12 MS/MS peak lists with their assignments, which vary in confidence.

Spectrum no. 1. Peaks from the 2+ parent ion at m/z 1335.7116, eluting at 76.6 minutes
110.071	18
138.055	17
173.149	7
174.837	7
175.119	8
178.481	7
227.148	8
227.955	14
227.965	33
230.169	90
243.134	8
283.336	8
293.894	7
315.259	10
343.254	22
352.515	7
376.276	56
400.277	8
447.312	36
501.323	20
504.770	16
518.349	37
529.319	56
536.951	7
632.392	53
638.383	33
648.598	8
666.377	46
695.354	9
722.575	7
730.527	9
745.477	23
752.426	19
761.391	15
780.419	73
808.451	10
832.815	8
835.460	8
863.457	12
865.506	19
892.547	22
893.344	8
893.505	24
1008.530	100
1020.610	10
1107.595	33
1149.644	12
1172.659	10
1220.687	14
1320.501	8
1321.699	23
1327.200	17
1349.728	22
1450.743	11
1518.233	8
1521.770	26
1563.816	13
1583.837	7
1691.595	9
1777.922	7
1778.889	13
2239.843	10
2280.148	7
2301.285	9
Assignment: [TMT6plex]-LGEHNIDVLEGN[Deamidated]EQFINAAK[TMT6plex]
Confidence: 99%
Chemical formula: C112[13C]8H190N28[15N]2O38 | Calculated mass: 2669.4066 Da | Share of listed intensity explained: 77%
Interpreted peaks: 376.276 (y1); 447.312 (y2); 518.349 (y3); 632.392 (y4); 745.477 (y5); 892.547 (y6); 1020.610 (y7); 1149.644 (y8); 1321.699 (y10); 1450.743 (y11); 1563.816 (y12); 1777.922 (y14); 343.254 (b1); 400.277 (b2); 529.319 (b3); 666.377 (b4); 780.419 (b5); 893.505 (b6); 1008.530 (b7); 1107.595 (b8); 1220.687 (b9); 1349.728 (b10); 1521.770 (b12); 761.391 (b12^2+); 1778.889 (b14); 315.259 (a1); 501.323 (a3); 638.383 (a4); 752.426 (a5); 865.506 (a6); 1327.200 (precursor-NH3^2+); 243.134 (internal LE); 110.071 (imm. H); 230.169 (tag ion)

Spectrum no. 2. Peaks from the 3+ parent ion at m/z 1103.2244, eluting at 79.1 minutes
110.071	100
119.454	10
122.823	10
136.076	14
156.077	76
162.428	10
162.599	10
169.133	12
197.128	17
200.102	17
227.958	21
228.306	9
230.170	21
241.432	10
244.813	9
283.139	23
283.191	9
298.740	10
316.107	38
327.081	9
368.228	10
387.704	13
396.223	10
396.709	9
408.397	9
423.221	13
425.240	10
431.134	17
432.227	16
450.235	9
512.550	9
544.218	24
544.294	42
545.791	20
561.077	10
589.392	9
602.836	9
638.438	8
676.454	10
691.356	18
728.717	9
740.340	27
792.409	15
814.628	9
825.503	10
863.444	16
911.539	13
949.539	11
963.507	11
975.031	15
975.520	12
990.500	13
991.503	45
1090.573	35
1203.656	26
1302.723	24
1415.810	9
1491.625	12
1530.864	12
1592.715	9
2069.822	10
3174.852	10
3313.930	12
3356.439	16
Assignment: [TMT6plex]-GAADFTAQVIVLNHPGQIANGYTPVLDC[Carbamidomethyl]H
Confidence: 99%
Chemical formula: C144[13C]4H228N39[15N]O44S | Calculated mass: 3306.6658 Da | Share of listed intensity explained: 61% | Termini: one end was not made by the enzyme
Interpreted peaks: 156.077 (y1); 316.107 (y2); 431.134 (y3); 544.218 (y4); 740.340 (y6); 544.294 (b4); 691.356 (b5); 792.409 (b6); 863.444 (b7); 991.503 (b8); 1090.573 (b9); 1203.656 (b10); 1302.723 (b11); 1415.810 (b12); 975.031 (b17^2+); 963.507 (a8); 169.133 (internal PV-CO); 197.128 (internal PV); 200.102 (internal AQ); 283.139 (internal PGQ); 396.223 (internal PGQI); 425.240 (internal PVLD); 110.071 (imm. H); 136.076 (imm. Y); 230.170 (tag ion)

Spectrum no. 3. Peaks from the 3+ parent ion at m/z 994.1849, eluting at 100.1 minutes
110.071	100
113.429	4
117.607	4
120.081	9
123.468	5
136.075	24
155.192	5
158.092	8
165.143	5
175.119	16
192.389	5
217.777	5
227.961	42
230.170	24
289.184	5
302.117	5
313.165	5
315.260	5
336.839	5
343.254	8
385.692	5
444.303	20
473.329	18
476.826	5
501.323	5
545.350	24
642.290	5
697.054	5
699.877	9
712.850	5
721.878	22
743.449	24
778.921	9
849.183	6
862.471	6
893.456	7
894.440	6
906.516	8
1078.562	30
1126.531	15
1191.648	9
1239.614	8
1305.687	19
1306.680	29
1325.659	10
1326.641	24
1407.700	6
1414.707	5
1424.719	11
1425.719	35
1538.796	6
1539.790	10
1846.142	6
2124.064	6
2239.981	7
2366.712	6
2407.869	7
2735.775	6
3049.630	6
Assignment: unassigned

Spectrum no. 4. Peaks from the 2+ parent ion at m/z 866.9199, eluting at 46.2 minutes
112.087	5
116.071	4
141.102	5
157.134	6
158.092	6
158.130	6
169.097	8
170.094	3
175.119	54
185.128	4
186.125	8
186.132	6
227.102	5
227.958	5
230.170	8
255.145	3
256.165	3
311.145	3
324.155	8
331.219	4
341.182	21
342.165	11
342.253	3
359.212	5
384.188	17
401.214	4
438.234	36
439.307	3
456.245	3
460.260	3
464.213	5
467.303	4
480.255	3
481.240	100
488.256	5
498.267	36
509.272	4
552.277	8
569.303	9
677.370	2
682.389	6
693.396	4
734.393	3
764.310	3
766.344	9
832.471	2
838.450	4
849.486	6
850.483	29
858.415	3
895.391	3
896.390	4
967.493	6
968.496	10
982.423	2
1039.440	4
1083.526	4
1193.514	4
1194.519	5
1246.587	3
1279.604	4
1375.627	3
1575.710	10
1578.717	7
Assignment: [TMT6plex]-EEYDESGPGIVH[Oxidation]R
Confidence: 65%
Lower-ranked matches: [TMT6plex]-EEYDESGP[Oxidation]GIVHR [5%]; something else [30%]
Interpreted peaks, taking the likeliest candidate: 175.119 (y1); 838.450 (y8); 967.493 (y9); 359.212 (b1); 488.256 (b2); 766.344 (b4); 895.391 (b5); 982.423 (b6); 1039.440 (b7); 1193.514 (b9); 158.092 (y1-NH3); 311.145 (y2-NH3); 677.370 (y6-NH3); 734.393 (y7-NH3); 331.219 (a1); 460.260 (a2); 112.087 (imm. R-NH3); 230.170 (tag ion); 896.390 (b5 iso1); 1194.519 (b9 iso1)

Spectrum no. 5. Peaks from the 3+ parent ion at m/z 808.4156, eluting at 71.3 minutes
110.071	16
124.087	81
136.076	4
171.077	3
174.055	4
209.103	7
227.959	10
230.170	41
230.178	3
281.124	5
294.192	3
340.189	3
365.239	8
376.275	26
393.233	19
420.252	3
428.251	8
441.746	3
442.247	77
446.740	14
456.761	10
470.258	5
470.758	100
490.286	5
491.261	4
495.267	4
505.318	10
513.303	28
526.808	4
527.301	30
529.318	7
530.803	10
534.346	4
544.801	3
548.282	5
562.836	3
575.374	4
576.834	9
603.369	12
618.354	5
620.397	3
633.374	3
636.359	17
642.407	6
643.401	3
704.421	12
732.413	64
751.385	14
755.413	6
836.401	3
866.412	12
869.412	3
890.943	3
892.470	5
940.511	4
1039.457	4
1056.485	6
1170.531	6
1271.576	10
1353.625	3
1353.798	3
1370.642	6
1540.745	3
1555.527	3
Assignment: [TMT6plex]-YPIEHGIITNW[Trp->Kynurenin]DDMEK[TMT6plex]
Confidence: 90%
Chemical formula: C103[13C]8H169N23[15N]2O33S | Calculated mass: 2422.2244 Da | Share of listed intensity explained: 38%
Interpreted peaks: 376.275 (y1); 505.318 (y2); 636.359 (y3); 751.385 (y4); 866.412 (y5); 1056.485 (y6); 1170.531 (y7); 1271.576 (y8); 393.233 (b1); 490.286 (b2); 603.369 (b3); 732.413 (b4); 576.834 (b8^2+); 618.354 (y3-H2O); 1039.457 (y6-NH3); 365.239 (a1); 575.374 (a3); 704.421 (a4); 340.189 (internal PIE); 110.071 (imm. H); 136.076 (imm. Y); 230.170 (tag ion)

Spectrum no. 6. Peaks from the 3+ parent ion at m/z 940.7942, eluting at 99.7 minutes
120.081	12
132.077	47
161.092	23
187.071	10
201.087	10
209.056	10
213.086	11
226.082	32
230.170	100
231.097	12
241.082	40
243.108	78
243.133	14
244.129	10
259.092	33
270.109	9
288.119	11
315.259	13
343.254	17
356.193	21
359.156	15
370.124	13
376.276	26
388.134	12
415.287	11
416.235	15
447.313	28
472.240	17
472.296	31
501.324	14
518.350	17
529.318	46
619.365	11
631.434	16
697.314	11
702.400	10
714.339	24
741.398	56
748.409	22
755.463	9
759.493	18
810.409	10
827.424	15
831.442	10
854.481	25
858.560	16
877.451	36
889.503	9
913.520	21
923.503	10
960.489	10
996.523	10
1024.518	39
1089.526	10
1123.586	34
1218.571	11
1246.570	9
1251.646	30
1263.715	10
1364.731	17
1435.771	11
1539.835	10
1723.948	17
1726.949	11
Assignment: NQIDTAALIEMLTGK[TMT6plex]GEEEEEEAA
Confidence: 90%
Chemical formula: C115[13C]4H195N28[15N]O47S | Calculated mass: 2819.3585 Da | Share of listed intensity explained: 24%
Interpreted peaks: 161.092 (y2); 1089.526 (y18^2+); 243.108 (b2); 356.193 (b3); 714.339 (b7); 827.424 (b8); 226.082 (b2-NH3); 697.314 (b7-NH3); 230.170 (tag ion)

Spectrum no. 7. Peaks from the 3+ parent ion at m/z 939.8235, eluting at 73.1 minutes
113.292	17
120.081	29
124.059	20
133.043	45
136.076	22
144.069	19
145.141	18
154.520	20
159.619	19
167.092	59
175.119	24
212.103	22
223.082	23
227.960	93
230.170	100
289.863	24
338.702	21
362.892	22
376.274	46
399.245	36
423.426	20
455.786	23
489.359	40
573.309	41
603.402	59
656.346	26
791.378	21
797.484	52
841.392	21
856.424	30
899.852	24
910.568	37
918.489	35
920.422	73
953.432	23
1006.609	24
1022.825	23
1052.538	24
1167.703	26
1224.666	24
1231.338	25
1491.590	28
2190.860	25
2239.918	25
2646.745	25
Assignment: [TMT6plex]-VEDM[Oxidation]AELTC[Carbamidomethyl]LNEASVLH[Carbamidomethyl]NIK[TMT6plex]
Confidence: 40%
Lower-ranked matches: something else [60%]
Interpreted peaks: 376.274 (y1); 489.359 (y2); 603.402 (y3); 797.484 (y4); 399.245 (y4^2+); 910.568 (y5); 455.786 (y5^2+); 1167.703 (y8); 573.309 (b3); 791.378 (b5); 920.422 (b6); 656.346 (b4-CH4SO); 856.424 (b6-CH4SO); 918.489 (precursor-CH4SO^3+); 133.043 (imm. C(cam)); 230.170 (tag ion)

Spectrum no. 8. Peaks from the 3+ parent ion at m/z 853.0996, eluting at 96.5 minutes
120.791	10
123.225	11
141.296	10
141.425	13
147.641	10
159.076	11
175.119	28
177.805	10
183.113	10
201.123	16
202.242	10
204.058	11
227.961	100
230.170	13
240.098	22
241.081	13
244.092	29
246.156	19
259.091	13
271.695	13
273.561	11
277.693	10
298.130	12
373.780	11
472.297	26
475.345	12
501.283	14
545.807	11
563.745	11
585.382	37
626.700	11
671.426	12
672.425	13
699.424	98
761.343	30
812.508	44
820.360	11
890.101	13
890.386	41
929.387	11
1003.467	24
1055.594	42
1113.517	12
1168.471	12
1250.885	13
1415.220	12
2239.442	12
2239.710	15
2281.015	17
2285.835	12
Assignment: [TMT6plex]-LELNIQDLEEQLEEE[Carbamidomethyl]EAAR
Confidence: 25%
Lower-ranked matches: [TMT6plex]-LELNIQDLEEQLEE[Carbamidomethyl]EEAAR [25%]; [TMT6plex]-LELNIQDLEEQLEEEE[Carbamidomethyl]AAR [25%]; something else [25%]
Interpreted peaks, taking the likeliest candidate: 175.119 (y1); 246.156 (y2); 761.343 (y6); 890.386 (y7); 1003.467 (y8); 472.297 (b2); 585.382 (b3); 699.424 (b4); 812.508 (b5); 1055.594 (b7); 1113.517 (y9-H2O); 671.426 (a4); 241.081 (internal EE-H2O); 244.092 (internal QD); 259.091 (internal EE); 230.170 (tag ion)

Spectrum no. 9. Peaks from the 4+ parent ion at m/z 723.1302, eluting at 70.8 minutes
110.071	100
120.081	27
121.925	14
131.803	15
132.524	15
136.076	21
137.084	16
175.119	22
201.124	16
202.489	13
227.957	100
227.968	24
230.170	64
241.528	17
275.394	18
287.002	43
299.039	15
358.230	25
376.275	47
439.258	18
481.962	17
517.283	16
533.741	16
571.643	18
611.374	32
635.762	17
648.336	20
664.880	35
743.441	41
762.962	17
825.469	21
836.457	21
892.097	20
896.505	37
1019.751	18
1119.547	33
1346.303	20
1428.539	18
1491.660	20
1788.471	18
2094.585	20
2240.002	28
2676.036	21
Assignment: [TMT6plex]-QPGVVDAHLVM[Oxidation]HQLTC[Carbamidomethyl]N[Deamidated]GVLEGIR
Confidence: 90%
Chemical formula: C121[13C]4H206N35[15N]O38S2 | Calculated mass: 2888.4840 Da | Share of listed intensity explained: 34%
Interpreted peaks: 175.119 (y1); 743.441 (y7); 1119.547 (y10); 358.230 (b1); 611.374 (b4); 825.469 (b6); 896.505 (b7); 517.283 (b8^2+); 110.071 (imm. H); 230.170 (tag ion)

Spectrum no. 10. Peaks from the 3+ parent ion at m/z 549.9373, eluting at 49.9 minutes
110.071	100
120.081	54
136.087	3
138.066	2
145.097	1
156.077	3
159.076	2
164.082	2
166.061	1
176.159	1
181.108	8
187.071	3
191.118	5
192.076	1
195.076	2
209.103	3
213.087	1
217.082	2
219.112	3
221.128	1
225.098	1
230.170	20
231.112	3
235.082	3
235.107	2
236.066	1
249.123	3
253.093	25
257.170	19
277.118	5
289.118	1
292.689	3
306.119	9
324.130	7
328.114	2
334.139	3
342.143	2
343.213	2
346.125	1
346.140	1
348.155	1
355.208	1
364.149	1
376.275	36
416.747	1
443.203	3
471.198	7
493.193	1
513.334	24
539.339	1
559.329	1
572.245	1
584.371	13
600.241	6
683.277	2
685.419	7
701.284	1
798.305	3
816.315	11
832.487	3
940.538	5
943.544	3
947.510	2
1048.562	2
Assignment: HDAFETDFTAHK[TMT6plex]
Confidence: 99%
Chemical formula: C71[13C]4H107N18[15N]O23 | Calculated mass: 1646.7892 Da | Share of listed intensity explained: 92%
Interpreted peaks: 376.275 (y1); 513.334 (y2); 257.170 (y2^2+); 584.371 (y3); 292.689 (y3^2+); 685.419 (y4); 343.213 (y4^2+); 832.487 (y5); 416.747 (y5^2+); 947.510 (y6); 1048.562 (y7); 253.093 (b2); 324.130 (b3); 471.198 (b4); 600.241 (b5); 701.284 (b6); 816.315 (b7); 235.082 (b2-H2O); 306.119 (b3-H2O); 683.277 (b6-H2O); 342.143 (b6-H2O^2+); 798.305 (b7-H2O); 225.098 (a2); 443.203 (a4); 572.245 (a5); 159.076 (internal DA-CO); 181.108 (internal AH-CO); 187.071 (internal DA); 191.118 (internal AF-CO); 209.103 (internal AH); 217.082 (internal TD); 219.112 (internal AF); 221.128 (internal FT-CO); 231.112 (internal FT-H2O); 249.123 (internal FT); 277.118 (internal FE); 328.114 (internal ETD-H2O); 334.139 (internal DAF); 346.125 (internal ETD); 346.140 (internal TDF-H2O); 348.155 (internal AFE); 364.149 (internal TDF); 493.193 (internal FETD); 110.071 (imm. H); 120.081 (imm. F); 230.170 (tag ion)

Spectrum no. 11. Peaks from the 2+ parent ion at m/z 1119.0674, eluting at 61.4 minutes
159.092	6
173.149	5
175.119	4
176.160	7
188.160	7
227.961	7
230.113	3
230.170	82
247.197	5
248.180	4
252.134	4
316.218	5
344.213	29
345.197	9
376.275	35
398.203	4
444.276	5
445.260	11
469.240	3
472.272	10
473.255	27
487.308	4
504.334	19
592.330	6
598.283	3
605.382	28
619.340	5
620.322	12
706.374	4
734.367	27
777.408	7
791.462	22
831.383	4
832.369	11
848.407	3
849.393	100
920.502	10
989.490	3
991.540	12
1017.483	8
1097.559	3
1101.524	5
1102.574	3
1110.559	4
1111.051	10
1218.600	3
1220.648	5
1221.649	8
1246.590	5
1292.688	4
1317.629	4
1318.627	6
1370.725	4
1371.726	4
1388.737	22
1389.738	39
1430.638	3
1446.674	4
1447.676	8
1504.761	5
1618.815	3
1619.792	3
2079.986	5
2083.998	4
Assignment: [TMT6plex]-NQ[Deamidated]FNDPATQAEWTQK[TMT6plex]
Confidence: 50%
Lower-ranked matches: [TMT6plex]-N[Deamidated]QFNDPATQAEWTQK[TMT6plex] [25%]; [TMT6plex]-NQFN[Deamidated]DPATQAEWTQK[TMT6plex] [20%]
Interpreted peaks, taking the likeliest candidate: 376.275 (y1); 504.334 (y2); 605.382 (y3); 791.462 (y4); 920.502 (y5); 991.540 (y6); 1220.648 (y8); 1388.737 (y10); 344.213 (b1); 473.255 (b2); 620.322 (b3); 734.367 (b4); 849.393 (b5); 1017.483 (b7); 1246.590 (b9); 1317.629 (b10); 1446.674 (b11); 487.308 (y2-NH3); 1102.574 (y7-NH3); 1370.725 (y10-H2O); 831.383 (b5-H2O); 832.369 (b5-NH3); 316.218 (a1); 445.260 (a2); 592.330 (a3); 706.374 (a4); 989.490 (a7); 1218.600 (a9); 1110.559 (precursor-NH3^2+); 230.113 (internal TQ); 398.203 (internal PATQ); 469.240 (internal PATQA); 598.283 (internal PATQAE); 159.092 (imm. W); 230.170 (tag ion); 1318.627 (b10 iso1); 1371.726 (y10-H2O iso1)

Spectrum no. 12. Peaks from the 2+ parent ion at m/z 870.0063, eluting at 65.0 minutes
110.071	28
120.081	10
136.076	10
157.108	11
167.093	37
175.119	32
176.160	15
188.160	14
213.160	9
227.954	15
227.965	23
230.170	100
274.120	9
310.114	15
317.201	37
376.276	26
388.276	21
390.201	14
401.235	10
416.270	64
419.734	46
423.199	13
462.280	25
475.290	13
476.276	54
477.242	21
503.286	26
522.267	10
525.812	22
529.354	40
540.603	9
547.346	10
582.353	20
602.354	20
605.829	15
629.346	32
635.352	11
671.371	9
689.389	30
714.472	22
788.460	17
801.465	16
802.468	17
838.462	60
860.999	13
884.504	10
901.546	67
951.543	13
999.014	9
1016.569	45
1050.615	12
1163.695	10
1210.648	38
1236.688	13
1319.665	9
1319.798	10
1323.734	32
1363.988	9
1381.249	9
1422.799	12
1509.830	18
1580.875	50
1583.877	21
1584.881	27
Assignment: [TMT6plex]-SVIH[Carbamidomethyl]DIVLVGGSTR
Confidence: 75%
Lower-ranked matches: something else [25%]
Interpreted peaks: 175.119 (y1); 477.242 (y5); 689.389 (y7); 788.460 (y8); 901.546 (y9); 1016.569 (y10); 1210.648 (y11); 605.829 (y11^2+); 1323.734 (y12); 1422.799 (y13); 317.201 (b1); 416.270 (b2); 529.354 (b3); 838.462 (b5); 951.543 (b6); 1050.615 (b7); 525.812 (b7^2+); 1163.695 (b8); 582.353 (b8^2+); 1319.798 (b10); 157.108 (y1-H2O); 388.276 (a2); 860.999 (precursor-H2O^2+); 213.160 (internal VI); 310.114 (internal H[Carbamidomethyl]D); 423.199 (internal IH[Carbamidomethyl]D); 522.267 (internal VIH[Carbamidomethyl]D); 110.071 (imm. H); 230.170 (tag ion)

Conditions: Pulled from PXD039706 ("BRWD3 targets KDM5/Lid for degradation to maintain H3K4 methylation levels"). The sample was prepared from Drosophila melanogaster. Sample details: material: embryos; time: 18-24 h after egg laying; extract: anti-HA immunoprecipitation; mixed conditions: BRWD3-HA IP and Oregon-R control IP, 3 replicates each. The digest was prepared with trypsin. Setup: Orbitrap Fusion, HCD.